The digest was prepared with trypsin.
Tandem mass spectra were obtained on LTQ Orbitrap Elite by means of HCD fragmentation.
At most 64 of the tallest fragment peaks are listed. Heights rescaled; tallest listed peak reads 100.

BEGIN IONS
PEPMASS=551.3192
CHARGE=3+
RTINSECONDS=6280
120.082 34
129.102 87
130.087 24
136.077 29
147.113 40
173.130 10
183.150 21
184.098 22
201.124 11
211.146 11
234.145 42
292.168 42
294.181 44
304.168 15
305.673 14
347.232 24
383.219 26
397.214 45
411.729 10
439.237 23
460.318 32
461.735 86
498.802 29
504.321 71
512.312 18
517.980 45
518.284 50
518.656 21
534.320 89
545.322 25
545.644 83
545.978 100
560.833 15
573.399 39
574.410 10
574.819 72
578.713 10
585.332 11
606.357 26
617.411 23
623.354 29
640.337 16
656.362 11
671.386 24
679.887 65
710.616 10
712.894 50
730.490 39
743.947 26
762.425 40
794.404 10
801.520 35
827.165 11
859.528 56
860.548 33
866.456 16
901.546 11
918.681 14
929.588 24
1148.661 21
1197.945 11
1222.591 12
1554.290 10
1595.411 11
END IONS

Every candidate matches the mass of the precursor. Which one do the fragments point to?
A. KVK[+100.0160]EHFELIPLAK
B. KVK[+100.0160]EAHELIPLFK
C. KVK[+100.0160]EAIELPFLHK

Final answer: B, KVK[+100.0160]EAHELIPLFK.

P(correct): 98%
Explained peaks:
- 545.978: parent-NH3^3 isotope
- 534.320: y9^2
- 129.102: y1-H2O
- 461.735: b7^2
- 545.644: parent-NH3^3
- 574.819: b9^2
- 504.321: y4
- 679.887: b11^2
- 859.528: y7
- 518.284: b8^2
- 712.894: y11^2
- 397.214: b6^2
- 294.181: y2
- 762.425: y12^2
- 147.113: y1
- 730.490: y6
- 120.082: F immonium
- 623.354: b10^2
- 498.802: y8^2
- 545.322: parent-H2O^3
- 130.087: y1-NH3
- 671.386: b11-NH3^2
- 617.411: y5
- 585.332: b4
- 656.362: b5
- 211.146: b2-NH3